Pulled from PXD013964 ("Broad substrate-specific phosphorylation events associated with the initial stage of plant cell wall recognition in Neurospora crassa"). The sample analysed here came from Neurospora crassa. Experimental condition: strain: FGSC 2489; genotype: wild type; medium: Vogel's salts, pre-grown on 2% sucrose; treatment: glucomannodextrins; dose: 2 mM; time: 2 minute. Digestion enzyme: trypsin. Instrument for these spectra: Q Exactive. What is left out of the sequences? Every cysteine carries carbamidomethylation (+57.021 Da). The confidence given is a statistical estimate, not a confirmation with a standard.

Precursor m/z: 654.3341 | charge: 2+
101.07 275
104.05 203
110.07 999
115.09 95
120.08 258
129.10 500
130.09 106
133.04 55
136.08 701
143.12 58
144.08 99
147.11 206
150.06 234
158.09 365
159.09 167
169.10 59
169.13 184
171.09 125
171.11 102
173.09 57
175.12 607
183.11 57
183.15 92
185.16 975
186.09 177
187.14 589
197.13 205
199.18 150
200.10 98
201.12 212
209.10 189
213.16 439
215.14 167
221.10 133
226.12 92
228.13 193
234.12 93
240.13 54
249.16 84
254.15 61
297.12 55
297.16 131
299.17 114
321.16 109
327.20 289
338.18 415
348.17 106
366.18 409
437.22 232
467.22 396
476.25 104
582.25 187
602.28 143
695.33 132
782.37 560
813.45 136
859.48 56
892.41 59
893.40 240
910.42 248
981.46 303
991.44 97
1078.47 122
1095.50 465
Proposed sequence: VLNAQSLDEYR
Match confidence: 99%
Chemical formula: C56H90N16O20
Monoisotopic mass: 1306.6517 Da
Precursor mass error: +1.5 ppm
Intensity explained: 54%
Bonds covered: 9 of 10
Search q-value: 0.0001
Organism: Neurospora crassa
Precursor neutral mass: 1306.654 Da
Residues whose order the peaks leave open: V1-L2
Annotation:
101.07 275 Q immonium
104.05 203 ?
110.07 999 ?
115.09 95 ?
120.08 258 ?
129.10 500 ?
130.09 106 ?
133.04 55 ?
136.08 701 Y immonium
143.12 58 ?
144.08 99 ?
147.11 206 ?
150.06 234 ?
158.09 365 y(1)-NH3
159.09 167 ?
169.10 59 ?
169.13 184 ?
171.09 125 ?
171.11 102 ?
173.09 57 ?
175.12 607 y(1)
183.11 57 int SL-H2O
183.15 92 ?
185.16 975 a(2)
186.09 177 int NA
187.14 589 ?
197.13 205 ?
199.18 150 ?
200.10 98 int AQ
201.12 212 int SL
209.10 189 ?
213.16 439 b(2)
215.14 167 ?
221.10 133 ?
226.12 92 ?
228.13 193 int LN
234.12 93 ?
240.13 54 ?
249.16 84 ?
254.15 61 ?
297.12 55 ?
297.16 131 ?
299.17 114 int LNA
321.16 109 y(2)-NH3
327.20 289 b(3)
338.18 415 y(2)
348.17 106 y(5)(2+)
366.18 409 ?
437.22 232 ?
467.22 396 y(3)
476.25 104 ?
582.25 187 y(4)
602.28 143 ?
695.33 132 y(5)
782.37 560 y(6)
813.45 136 ?
859.48 56 ?
892.41 59 y(7)-H2O
893.40 240 y(7)-NH3
910.42 248 y(7)
981.46 303 y(8)
991.44 97 ?
1078.47 122 y(9)-NH3
1095.50 465 y(9)